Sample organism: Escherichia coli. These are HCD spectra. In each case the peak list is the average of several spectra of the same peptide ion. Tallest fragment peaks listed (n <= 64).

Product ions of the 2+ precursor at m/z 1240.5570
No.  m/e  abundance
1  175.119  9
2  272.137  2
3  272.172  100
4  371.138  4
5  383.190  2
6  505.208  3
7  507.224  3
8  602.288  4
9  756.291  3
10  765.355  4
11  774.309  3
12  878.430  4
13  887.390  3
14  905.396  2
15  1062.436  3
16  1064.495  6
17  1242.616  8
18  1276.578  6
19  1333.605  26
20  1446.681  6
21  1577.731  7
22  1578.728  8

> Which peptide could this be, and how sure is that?
E[Glu->pyro-Glu]AMGSTQSIM[Oxidation]IGPDGELYGASDPR
P(correct): 0.98
Not ruled out: none close

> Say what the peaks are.
175.119 y1; 272.172 y2; 602.288 y6; 765.355 y7; 878.430 y8; 1064.495 y10; 1276.578 y12; 1333.605 y13; 1446.681 y14; 371.138 b4; 774.309 b8; 887.390 b9; 756.291 b8-H2O; 383.190 int IGPD

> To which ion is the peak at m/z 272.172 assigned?
Peak m/z 272.172 -> y2: the last 2 residues (PR), charge 1+.

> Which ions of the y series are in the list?
y1, y2, y6, y7, y8, y10, y12, y13 and y14.

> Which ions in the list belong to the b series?
b4, b8 and b9.